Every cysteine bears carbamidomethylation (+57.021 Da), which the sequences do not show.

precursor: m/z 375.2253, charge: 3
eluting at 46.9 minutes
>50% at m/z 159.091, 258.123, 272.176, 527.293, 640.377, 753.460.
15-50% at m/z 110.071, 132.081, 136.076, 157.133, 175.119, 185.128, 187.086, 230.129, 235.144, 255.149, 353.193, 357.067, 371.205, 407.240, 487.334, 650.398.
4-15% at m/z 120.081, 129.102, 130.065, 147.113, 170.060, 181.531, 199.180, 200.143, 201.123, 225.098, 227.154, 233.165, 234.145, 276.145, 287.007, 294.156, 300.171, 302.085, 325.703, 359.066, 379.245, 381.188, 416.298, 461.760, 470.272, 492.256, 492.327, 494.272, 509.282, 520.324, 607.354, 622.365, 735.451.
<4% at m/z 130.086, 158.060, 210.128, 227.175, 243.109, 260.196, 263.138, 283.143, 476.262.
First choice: IAWILGVHSK
Confidence in the match: 99%
Molecular formula: C54H86N14O12; Calculated monoisotopic mass: 1122.6550 Da; Mass error: -0.8 ppm; Share of listed intensity explained: 62%; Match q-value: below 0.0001; Protein: E3 ubiquitin-protein ligase TRIM22 (TRIM22, Q8IYM9); Residues: 365-374; Measured neutral mass: 1122.654 Da
Peak assignments: 110.071 is H immonium | 129.102 is y1-H2O | 130.086 is y1-NH3 | 147.113 is y1 | 157.133 is a2 | 159.091 is W immonium | 185.128 is b2 | 199.180 is IL-CO internal | 225.098 is HS internal | 227.175 is IL internal | 230.129 is AW-CO internal | 234.145 is y2 | 258.123 is AW internal | 272.176 is WI-CO internal | 294.156 is GVH internal | 300.171 is WI internal | 353.193 is b3-H2O | 371.205 is b3 | 381.188 is GVHS internal | 407.240 is LGVH internal | 461.760 is y8-NH3^2+ | 470.272 is y4 | 509.282 is y5-H2O | 527.293 is y5 | 622.365 is y6-H2O | 640.377 is y6 | 735.451 is b7-H2O | 753.460 is b7

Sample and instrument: Sample species: Homo sapiens. The sample: strain: JVM2; material: nuclear protein extract; genotype: BioID2-SOX11 fusion; treatment: doxycycline 0.1 ug/mL and biotin 50 uM; time: 24 h; extract: streptavidin pull-down of biotinylated proteins. Protein cleavage by trypsin. The measurements used Orbitrap Fusion Lumos as the mass spectrometer and HCD for fragmentation.